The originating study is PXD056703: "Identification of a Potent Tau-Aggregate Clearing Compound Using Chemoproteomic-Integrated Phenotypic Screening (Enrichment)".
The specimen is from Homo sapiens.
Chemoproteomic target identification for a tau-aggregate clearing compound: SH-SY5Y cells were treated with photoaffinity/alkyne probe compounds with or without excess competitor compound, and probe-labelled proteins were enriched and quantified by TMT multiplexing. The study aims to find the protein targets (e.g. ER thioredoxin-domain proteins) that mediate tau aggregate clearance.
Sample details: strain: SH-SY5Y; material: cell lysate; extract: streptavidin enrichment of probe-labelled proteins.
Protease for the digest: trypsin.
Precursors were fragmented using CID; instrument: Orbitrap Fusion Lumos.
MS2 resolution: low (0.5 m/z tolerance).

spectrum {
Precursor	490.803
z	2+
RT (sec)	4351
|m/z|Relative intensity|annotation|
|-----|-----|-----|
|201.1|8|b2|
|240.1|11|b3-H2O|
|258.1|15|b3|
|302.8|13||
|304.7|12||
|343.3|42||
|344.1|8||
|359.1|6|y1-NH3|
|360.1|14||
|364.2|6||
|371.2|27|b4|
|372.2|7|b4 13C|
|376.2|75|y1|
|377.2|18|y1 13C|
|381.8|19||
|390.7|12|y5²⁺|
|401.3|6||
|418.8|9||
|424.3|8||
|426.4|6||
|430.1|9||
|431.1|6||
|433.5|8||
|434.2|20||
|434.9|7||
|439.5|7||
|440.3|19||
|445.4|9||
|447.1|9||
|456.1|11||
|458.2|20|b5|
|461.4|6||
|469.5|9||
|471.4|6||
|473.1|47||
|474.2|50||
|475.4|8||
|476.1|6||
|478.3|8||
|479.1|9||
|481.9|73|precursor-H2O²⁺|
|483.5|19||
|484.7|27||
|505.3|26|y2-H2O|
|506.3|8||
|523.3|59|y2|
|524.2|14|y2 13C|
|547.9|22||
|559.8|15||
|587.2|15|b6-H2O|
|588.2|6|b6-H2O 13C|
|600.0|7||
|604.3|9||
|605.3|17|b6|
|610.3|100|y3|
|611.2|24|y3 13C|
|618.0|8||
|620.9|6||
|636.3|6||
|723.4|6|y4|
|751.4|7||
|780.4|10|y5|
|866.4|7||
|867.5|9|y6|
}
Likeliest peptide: LSGLSFK(tmt)
ID confidence: confident
Modifications: a TMT 6/10/11-plex tag on K7 | Monoisotopic mass: 979.5905 Da | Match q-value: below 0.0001 | Protein: MARCKS-related protein (MARCKSL1, P49006) | Species: Homo sapiens | Measured neutral mass: 979.591 Da